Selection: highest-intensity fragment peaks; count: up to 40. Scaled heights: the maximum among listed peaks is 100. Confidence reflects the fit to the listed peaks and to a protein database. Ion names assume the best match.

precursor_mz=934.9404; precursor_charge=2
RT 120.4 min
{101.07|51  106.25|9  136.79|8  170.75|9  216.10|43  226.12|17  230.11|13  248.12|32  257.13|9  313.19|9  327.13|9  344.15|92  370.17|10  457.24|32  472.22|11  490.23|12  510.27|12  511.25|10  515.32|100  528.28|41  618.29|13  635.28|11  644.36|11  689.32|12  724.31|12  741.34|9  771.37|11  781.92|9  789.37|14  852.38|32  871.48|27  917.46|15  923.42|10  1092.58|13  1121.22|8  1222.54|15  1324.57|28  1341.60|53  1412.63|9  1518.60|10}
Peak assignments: [(101.07, "imm. Q"), (216.10, "b(2)"), (226.12, "internal PQ"), (230.11, "y(2)-18"), (248.12, "y(2)"), (257.13, "internal QQ"), (313.19, "internal QLA"), (327.13, "b(3)-17"), (344.15, "b(3)"), (457.24, "b(4)"), (472.22, "y(5)-18"), (490.23, "y(5)"), (510.27, "b(5)-18"), (511.25, "b(5)-17"), (528.28, "b(5)"), (618.29, "y(6)"), (689.32, "y(7)"), (852.38, "y(8)"), (1324.57, "y(12)-17"), (1341.60, "y(12)"), (1412.63, "y(13)")]
Ranking:
1. SQQLAPQYTYAQGGQQT: confident
Modifications: none; Calculated mass: 1867.8701 Da; Mass error: -2.0 ppm; Matched intensity: 63%; Source protein: Filamin-A (FLNA, P21333); Position in protein: 1754-1770; Organism: Homo sapiens; Neutral mass: 1867.866 Da; Order not fixed by the main ion series: S1-Q2, P6-T9, G13-Q15, Q16-T17

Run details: This sample is of Homo sapiens origin. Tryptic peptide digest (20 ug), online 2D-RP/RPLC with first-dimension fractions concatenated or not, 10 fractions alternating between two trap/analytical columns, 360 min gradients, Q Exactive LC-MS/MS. The sample: fraction: 10. The fragments were produced by HCD.